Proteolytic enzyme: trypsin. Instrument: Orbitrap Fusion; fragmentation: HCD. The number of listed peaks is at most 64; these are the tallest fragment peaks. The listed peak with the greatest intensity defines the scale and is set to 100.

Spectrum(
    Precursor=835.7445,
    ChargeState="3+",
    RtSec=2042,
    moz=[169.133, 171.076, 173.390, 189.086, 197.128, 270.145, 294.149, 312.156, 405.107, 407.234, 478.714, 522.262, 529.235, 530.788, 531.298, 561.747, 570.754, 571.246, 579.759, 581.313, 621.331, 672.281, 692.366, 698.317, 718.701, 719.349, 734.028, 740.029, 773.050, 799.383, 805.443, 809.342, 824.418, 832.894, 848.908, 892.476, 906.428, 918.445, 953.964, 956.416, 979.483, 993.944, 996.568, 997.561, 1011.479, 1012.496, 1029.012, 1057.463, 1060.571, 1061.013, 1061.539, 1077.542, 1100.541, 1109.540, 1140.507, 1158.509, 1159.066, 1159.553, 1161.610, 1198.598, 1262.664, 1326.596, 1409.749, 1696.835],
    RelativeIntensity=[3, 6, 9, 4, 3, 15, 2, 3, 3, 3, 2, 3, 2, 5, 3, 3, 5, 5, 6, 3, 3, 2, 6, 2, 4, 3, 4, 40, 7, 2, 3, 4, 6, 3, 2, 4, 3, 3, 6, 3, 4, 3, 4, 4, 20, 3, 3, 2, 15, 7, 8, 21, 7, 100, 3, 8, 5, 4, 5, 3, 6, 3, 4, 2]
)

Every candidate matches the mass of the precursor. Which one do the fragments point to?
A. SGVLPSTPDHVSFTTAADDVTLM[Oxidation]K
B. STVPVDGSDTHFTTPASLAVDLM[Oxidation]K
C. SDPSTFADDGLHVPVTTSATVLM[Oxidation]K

B, which is STVPVDGSDTHFTTPASLAVDLM[Oxidation]K. Number of matched b and y ions: 4 for A, 20 for B and 2 for C.

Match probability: 99%
Fragment matches:
1109.54,y21++
740.03,y21+++
1077.54,y21-CH4SO++
1011.48,y19++
1060.57,y10
270.15,b3-H2O
1100.54,y21-H2O++
1061.01,y20++
773.05,y22+++
692.37,y6
171.08,b2-H2O
1262.66,y12
953.96,y18++
824.42,y15++
530.79,y10++
1159.07,y22++
1161.61,y11
892.48,y8
979.48,y19-CH4SO++
189.09,b2
1409.75,y13
996.57,y10-CH4SO
581.31,y11++
621.33,y5
522.26,y4
805.44,y7
312.16,int(PVD)
197.13,int(VP)
1029.01,y20-CH4SO++
169.13,int(VP-CO)
1326.60,b13-H2O
407.23,y3
294.15,y2